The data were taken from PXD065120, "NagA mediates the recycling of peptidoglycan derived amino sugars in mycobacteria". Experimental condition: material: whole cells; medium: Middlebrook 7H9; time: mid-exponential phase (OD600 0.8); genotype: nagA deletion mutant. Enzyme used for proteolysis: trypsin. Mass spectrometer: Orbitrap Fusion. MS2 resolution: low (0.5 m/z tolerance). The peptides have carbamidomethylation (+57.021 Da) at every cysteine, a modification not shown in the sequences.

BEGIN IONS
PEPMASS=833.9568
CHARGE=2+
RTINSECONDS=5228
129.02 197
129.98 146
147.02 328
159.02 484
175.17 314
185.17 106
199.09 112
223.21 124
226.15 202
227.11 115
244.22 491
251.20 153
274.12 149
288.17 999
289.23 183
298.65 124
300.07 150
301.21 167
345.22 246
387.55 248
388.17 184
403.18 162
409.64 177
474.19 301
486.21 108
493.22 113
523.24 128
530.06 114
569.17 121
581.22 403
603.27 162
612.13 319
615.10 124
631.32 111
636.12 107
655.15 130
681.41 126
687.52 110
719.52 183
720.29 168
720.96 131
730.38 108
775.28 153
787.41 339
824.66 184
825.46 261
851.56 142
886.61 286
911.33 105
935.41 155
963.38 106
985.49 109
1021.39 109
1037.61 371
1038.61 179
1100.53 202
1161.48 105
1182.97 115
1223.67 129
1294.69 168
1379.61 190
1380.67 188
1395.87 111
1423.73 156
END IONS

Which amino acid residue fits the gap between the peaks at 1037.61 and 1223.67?
Subtraction gives 186.06, which matches the residue mass of tryptophan (W) (186.08).

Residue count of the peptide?
Its length is 14 residues.

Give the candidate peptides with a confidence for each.
1) ADLLRPWANWVTPK (prob. 0.99)

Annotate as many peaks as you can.
147.02 y1; 244.22 y2; 345.22 y3; 300.07 b3; 569.17 b5; 1037.61 b9; 1223.67 b10; 1423.73 b12; 129.02 y1-18; 226.15 y2-18; 1038.61 b9 isotope

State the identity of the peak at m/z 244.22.
The peak at m/z 244.22 is y2: the last 2 residues (PK), charge 1+.

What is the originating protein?
NUDIX hydrolase (MSMEI_1017, I7FIX8), residues 148 to 161.

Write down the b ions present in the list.
b3, b5, b9, b10 and b12.

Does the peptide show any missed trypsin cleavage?
No, none.